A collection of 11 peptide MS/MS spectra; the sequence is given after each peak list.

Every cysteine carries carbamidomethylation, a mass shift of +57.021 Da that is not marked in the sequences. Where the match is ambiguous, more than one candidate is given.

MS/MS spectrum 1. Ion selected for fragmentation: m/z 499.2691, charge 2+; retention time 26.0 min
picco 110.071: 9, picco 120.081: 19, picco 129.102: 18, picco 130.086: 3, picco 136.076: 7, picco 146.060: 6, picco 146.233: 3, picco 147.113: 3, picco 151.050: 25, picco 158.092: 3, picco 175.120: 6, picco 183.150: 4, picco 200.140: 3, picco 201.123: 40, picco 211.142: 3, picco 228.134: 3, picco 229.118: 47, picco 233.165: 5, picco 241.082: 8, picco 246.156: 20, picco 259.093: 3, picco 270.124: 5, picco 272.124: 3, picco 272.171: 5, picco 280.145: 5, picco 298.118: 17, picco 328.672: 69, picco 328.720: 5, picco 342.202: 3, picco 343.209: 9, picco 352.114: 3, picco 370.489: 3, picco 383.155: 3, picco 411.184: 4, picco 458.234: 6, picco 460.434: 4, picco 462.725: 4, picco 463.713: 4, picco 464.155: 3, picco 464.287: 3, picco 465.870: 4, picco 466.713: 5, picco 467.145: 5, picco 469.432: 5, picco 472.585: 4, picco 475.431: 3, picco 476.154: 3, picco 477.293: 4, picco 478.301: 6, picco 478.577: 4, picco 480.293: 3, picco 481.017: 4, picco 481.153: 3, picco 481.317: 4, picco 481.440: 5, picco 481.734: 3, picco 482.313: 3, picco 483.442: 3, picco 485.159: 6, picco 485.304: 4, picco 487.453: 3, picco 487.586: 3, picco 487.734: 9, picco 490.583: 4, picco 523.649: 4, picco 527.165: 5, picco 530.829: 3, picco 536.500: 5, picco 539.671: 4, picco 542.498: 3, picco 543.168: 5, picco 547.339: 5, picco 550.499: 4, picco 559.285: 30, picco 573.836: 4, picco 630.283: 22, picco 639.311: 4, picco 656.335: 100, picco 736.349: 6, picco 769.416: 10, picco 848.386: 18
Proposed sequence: DLLPPTDAR (prob. 95%)
What each peak is: 158.092 -> y1-NH3; 175.120 -> y1; 183.150 -> internal-LP-CO; 201.123 -> a2; 211.142 -> internal-LP; 229.118 -> b2; 246.156 -> y2; 280.145 -> y5 2+; 328.672 -> y6 2+; 342.202 -> b3; 411.184 -> internal-PPTD; 559.285 -> y5; 639.311 -> y6-NH3; 656.335 -> y6; 769.416 -> y7

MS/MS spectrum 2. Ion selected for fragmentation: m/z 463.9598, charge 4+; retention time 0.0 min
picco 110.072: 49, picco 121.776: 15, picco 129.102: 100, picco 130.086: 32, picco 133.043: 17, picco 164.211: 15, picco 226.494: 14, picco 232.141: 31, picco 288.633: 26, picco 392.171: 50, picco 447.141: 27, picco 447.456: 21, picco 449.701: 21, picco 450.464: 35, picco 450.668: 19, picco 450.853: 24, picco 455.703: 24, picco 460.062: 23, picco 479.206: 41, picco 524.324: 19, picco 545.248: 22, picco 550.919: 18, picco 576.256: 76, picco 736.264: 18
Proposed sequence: TTHTGEKPHQCPSCGR (prob. 90%)
What each peak is: 110.072 -> H immonium; 133.043 -> C(cam) immonium; 232.141 -> y2; 288.633 -> y5 2+; 392.171 -> y3; 479.206 -> y4; 550.919 -> y14 3+; 576.256 -> y5

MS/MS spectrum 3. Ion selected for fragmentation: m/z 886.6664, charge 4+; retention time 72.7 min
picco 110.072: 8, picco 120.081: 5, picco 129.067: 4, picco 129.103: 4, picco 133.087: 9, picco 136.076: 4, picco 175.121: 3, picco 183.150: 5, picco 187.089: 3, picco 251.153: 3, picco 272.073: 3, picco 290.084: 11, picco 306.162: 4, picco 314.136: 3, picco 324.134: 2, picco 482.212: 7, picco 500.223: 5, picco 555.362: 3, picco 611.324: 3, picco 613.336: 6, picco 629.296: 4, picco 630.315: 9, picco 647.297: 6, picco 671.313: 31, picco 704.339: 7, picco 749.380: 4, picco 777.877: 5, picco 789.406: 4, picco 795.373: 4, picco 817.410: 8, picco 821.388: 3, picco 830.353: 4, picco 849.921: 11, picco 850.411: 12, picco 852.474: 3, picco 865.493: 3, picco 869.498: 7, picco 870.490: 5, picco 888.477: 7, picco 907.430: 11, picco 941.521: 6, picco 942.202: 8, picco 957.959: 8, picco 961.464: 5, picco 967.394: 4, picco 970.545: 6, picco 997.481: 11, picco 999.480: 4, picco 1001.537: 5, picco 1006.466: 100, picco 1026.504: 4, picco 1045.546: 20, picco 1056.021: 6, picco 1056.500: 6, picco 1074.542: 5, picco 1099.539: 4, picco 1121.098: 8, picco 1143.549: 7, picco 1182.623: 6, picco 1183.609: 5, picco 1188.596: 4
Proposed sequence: ECPLFGLSGINASSVPTDGSGPSMHPSELIAEMR (prob. 90%)
What each peak is: 110.072 -> H immonium; 120.081 -> F immonium; 175.121 -> y1; 272.073 -> b2-H2O; 290.084 -> b2; 306.162 -> y2; 314.136 -> internal-PTD; 482.212 -> b4-H2O; 500.223 -> b4; 647.297 -> b5; 671.313 -> y19 3+; 704.339 -> y20 3+; 749.380 -> y13 2+; 777.877 -> y14 2+; 789.406 -> a7; 817.410 -> b7; 821.388 -> y15 2+; 849.921 -> y16 2+; 907.430 -> y17 2+; 957.959 -> y18 2+; 961.464 -> b9; 997.481 -> y19-H2O 2+; 1006.466 -> y19 2+; 1045.546 -> y9; 1056.021 -> y20 2+; 1056.500 -> b10-H2O; 1074.542 -> b10; 1099.539 -> y21 2+; 1182.623 -> y10; 1188.596 -> b11

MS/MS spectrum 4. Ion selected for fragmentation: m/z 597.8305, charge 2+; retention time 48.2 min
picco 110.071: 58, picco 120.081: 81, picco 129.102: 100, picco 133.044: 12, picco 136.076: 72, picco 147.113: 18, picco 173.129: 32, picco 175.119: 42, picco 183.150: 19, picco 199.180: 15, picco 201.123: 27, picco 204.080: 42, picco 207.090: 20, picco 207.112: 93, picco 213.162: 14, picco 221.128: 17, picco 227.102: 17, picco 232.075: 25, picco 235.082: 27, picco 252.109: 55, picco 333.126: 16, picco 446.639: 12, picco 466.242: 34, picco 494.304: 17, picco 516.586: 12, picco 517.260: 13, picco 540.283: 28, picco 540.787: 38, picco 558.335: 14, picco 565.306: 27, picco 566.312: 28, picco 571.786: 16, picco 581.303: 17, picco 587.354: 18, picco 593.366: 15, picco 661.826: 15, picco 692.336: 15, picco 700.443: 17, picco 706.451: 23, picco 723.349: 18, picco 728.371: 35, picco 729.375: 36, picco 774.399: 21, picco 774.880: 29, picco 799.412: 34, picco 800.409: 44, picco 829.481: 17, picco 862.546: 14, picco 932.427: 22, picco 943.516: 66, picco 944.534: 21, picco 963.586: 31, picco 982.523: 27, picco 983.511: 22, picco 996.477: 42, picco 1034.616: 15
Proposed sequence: CATGVLVYLAK (prob. 99%)
What each peak is: 129.102 -> y1-H2O; 133.044 -> a1; 136.076 -> Y immonium; 147.113 -> y1; 201.123 -> y2-NH3; 204.080 -> a2; 232.075 -> b2; 333.126 -> b3; 494.304 -> y4; 593.366 -> y5; 706.451 -> y6; 862.546 -> y8; 963.586 -> y9; 1034.616 -> y10

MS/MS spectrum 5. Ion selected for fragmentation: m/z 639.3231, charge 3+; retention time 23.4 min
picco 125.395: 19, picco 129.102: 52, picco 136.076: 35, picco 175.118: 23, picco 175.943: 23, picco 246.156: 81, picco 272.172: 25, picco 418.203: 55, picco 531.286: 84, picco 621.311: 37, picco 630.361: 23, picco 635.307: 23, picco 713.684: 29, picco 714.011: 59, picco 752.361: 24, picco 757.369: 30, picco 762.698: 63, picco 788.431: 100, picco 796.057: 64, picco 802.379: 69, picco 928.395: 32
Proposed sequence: IKDCVDAPTQGTVLGDAR (prob. 90%)
What each peak is: 175.118 -> y1; 246.156 -> y2; 418.203 -> y4; 531.286 -> y5; 630.361 -> y6; 788.431 -> y8; 802.379 -> b7

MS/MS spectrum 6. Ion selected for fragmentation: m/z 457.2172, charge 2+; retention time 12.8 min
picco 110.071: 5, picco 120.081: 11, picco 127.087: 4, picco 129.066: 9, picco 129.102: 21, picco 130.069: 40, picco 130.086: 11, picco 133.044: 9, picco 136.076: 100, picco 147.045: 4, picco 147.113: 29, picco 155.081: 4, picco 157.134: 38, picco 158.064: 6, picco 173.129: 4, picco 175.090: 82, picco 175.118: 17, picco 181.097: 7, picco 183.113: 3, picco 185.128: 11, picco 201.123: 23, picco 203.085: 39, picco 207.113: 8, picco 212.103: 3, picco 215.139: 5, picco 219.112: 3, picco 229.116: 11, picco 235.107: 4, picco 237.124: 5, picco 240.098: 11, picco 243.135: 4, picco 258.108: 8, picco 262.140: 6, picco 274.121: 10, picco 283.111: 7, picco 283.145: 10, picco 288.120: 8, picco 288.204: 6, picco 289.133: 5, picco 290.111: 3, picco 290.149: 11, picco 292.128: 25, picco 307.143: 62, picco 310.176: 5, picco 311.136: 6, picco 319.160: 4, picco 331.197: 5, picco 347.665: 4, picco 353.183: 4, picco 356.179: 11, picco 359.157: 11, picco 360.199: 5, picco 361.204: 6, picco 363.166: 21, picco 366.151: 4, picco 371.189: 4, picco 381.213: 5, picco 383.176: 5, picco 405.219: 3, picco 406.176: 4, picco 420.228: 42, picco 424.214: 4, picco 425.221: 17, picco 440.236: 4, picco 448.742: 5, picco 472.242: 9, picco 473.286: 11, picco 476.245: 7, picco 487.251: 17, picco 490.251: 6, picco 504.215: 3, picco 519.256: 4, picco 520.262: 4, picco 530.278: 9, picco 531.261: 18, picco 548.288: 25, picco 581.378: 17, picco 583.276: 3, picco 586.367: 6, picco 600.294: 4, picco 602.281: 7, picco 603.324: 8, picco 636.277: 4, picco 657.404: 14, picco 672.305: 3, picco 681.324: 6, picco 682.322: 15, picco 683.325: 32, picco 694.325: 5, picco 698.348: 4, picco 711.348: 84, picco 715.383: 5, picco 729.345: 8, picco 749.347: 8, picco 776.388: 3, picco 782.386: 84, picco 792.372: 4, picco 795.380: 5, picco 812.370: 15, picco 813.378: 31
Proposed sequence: MAYQICK (prob. 99%)
What each peak is: 129.102 -> y1-H2O; 130.086 -> y1-NH3; 133.044 -> C(cam) immonium; 136.076 -> Y immonium; 147.113 -> y1; 175.090 -> a2; 203.085 -> b2; 207.113 -> internal-AY-CO; 235.107 -> internal-AY; 274.121 -> internal-IC; 289.133 -> y2-H2O; 292.128 -> internal-YQ; 307.143 -> y2; 347.665 -> y5-NH3 2+; 356.179 -> y5 2+; 363.166 -> internal-AYQ; 366.151 -> b3; 420.228 -> y3; 530.278 -> y4-H2O; 531.261 -> y4-NH3; 548.288 -> y4; 694.325 -> y5-NH3; 711.348 -> y5; 782.386 -> y6

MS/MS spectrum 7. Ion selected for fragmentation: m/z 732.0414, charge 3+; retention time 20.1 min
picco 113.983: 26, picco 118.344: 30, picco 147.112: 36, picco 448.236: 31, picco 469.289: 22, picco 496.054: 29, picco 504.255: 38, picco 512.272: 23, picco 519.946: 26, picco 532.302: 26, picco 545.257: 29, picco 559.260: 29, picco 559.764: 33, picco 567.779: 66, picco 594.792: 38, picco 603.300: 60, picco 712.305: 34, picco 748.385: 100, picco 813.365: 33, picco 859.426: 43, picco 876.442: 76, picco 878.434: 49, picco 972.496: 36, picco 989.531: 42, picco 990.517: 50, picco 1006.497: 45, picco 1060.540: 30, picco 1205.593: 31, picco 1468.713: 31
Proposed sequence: LELHQQEQQALQTDTVNAK (prob. 90%)
What each peak is: 147.112 -> y1; 532.302 -> y5; 559.260 -> b9-NH3 2+; 559.764 -> b9-NH3 2+ isotope; 567.779 -> b9 2+; 594.792 -> b10-NH3 2+; 603.300 -> b10 2+; 748.385 -> y7; 859.426 -> y8-NH3; 876.442 -> y8; 878.434 -> b7; 972.496 -> y9-NH3; 989.531 -> y9; 1006.497 -> b8; 1205.593 -> b10

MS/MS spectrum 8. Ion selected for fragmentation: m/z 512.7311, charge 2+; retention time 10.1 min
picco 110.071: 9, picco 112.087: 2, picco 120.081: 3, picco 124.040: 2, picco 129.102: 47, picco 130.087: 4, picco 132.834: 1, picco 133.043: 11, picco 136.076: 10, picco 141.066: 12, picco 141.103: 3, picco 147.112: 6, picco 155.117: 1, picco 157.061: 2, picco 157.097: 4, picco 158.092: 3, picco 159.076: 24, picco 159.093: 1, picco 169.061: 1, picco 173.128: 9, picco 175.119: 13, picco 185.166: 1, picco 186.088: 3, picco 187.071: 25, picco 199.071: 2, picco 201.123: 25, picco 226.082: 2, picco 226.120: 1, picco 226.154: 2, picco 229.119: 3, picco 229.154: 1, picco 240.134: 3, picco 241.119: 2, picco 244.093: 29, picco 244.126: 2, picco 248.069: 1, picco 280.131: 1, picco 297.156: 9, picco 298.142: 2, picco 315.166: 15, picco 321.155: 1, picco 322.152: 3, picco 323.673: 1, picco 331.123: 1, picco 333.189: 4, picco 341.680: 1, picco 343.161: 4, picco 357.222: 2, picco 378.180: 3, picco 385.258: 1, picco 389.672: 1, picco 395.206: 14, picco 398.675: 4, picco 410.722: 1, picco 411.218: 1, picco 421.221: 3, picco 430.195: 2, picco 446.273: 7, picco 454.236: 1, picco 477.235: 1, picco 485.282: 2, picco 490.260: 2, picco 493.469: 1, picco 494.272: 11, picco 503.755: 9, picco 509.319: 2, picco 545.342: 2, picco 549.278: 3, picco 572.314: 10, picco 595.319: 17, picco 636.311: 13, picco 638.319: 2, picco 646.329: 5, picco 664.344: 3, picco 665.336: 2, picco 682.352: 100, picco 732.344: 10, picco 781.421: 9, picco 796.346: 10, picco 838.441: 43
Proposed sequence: DLCSQVM(ox)R (prob. 90%)
What each peak is: 112.087 -> R-NH3 immonium; 133.043 -> C(cam) immonium; 158.092 -> y1-NH3; 175.119 -> y1; 201.123 -> a2; 229.119 -> b2; 322.152 -> y2; 357.222 -> y3-CH4SO; 389.672 -> y6-H2O 2+; 398.675 -> y6 2+; 421.221 -> y3; 485.282 -> y4-CH4SO; 549.278 -> y4; 572.314 -> y5-CH4SO; 636.311 -> y5; 732.344 -> y6-CH4SO; 796.346 -> y6

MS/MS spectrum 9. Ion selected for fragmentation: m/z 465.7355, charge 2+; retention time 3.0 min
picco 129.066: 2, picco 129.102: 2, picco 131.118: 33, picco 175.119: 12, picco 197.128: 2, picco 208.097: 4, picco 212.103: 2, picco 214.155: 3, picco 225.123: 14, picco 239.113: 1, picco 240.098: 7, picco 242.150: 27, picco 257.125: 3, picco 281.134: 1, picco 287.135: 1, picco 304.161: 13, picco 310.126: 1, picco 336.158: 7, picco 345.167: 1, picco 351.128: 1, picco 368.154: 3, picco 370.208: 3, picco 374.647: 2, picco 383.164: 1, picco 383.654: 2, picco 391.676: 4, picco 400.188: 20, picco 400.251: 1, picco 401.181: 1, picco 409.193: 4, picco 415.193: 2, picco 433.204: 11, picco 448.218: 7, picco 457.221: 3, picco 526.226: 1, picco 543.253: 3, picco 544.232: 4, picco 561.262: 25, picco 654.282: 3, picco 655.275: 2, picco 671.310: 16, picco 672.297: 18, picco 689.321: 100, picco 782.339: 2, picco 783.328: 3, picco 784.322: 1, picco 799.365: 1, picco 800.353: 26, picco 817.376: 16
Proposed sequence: LQQQEER (prob. 99%)
What each peak is: 175.119 -> y1; 214.155 -> a2; 225.123 -> b2-NH3; 242.150 -> b2; 257.125 -> internal-QQ; 281.134 -> y4 2+; 287.135 -> y2-NH3; 304.161 -> y2; 336.158 -> y5-H2O 2+; 345.167 -> y5 2+; 370.208 -> b3; 400.188 -> y6-H2O 2+; 409.193 -> y6 2+; 415.193 -> y3-H2O; 433.204 -> y3; 457.221 -> p-NH3 2+; 543.253 -> y4-H2O; 544.232 -> y4-NH3; 561.262 -> y4; 671.310 -> y5-H2O; 672.297 -> y5-NH3; 689.321 -> y5; 799.365 -> y6-H2O; 800.353 -> y6-NH3; 817.376 -> y6

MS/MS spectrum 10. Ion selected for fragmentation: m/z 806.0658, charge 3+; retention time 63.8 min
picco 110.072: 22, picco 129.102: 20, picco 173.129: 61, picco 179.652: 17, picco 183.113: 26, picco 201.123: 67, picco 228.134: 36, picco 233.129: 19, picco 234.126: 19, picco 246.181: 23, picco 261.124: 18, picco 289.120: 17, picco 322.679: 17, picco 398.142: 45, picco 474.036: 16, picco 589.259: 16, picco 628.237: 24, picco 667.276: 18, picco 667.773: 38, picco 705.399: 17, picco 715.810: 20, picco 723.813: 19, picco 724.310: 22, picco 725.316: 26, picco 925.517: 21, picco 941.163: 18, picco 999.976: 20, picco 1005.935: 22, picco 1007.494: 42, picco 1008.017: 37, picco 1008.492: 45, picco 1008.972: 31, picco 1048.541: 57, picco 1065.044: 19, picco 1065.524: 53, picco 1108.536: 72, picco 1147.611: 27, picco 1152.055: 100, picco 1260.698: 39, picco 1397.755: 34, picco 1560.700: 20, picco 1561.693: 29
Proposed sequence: ISSDCDDILHLVTNQSQMIVK (prob. 90%)
What each peak is: 110.072 -> H immonium; 129.102 -> y1-H2O; 173.129 -> a2; 183.113 -> b2-H2O; 201.123 -> b2; 246.181 -> y2; 705.399 -> y6; 1048.541 -> y9; 1108.536 -> y19 2+; 1147.611 -> y10; 1152.055 -> y20 2+; 1260.698 -> y11; 1397.755 -> y12

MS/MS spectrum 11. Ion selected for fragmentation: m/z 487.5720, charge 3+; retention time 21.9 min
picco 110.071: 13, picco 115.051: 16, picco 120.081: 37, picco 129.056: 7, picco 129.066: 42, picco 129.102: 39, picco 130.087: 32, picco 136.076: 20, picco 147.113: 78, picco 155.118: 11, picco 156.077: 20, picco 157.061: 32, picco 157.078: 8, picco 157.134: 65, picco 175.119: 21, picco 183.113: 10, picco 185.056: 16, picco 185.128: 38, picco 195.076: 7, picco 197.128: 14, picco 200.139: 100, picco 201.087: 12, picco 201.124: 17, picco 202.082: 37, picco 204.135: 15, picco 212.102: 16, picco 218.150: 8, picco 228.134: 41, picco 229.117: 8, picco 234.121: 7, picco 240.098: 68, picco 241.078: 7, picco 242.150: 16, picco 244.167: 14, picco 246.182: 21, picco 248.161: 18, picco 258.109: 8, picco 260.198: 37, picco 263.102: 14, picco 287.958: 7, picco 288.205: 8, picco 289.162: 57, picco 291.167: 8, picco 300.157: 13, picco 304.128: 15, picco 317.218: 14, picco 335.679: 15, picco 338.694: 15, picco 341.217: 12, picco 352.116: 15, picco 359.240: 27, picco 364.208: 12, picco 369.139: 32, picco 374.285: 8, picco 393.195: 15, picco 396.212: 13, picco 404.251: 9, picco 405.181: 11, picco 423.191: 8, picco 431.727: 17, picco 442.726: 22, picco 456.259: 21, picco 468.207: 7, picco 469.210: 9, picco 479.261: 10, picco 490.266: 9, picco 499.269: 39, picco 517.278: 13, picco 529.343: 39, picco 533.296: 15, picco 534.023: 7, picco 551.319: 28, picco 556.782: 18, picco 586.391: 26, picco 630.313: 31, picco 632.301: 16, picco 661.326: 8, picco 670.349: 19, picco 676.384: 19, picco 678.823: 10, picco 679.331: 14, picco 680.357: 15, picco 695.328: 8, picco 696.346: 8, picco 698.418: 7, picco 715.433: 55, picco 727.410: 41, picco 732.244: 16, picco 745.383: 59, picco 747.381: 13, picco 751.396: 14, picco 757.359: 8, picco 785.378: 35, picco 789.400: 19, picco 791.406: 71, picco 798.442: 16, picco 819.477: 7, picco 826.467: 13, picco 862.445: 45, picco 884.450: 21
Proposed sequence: SNFDIVDHGEVTK (prob. 99%)
What each peak is: 110.071 -> H immonium; 120.081 -> F immonium; 129.102 -> y1-H2O; 130.087 -> y1-NH3; 147.113 -> y1; 185.056 -> b2-NH3; 202.082 -> b2; 248.161 -> y2; 335.679 -> y6 2+; 393.195 -> y7 2+; 442.726 -> y8 2+; 490.266 -> y9-H2O 2+; 499.269 -> y9 2+; 533.296 -> y5; 556.782 -> y10 2+; 630.313 -> y11 2+; 670.349 -> y6; 678.823 -> y12-NH3 2+; 679.331 -> y12-NH3 2+ isotope; 785.378 -> y7; 884.450 -> y8

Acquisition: Taxon: Homo sapiens. The study asks how the deubiquitinase JOSD2 promotes non-small cell lung cancer growth, and it identifies LKB1 as a substrate whose kinase activity JOSD2 suppresses. Sample details: material: cell lysate affinity pull-down. Digestion: trypsin. Instrument used: Q Exactive Plus. Fragmentation used: HCD.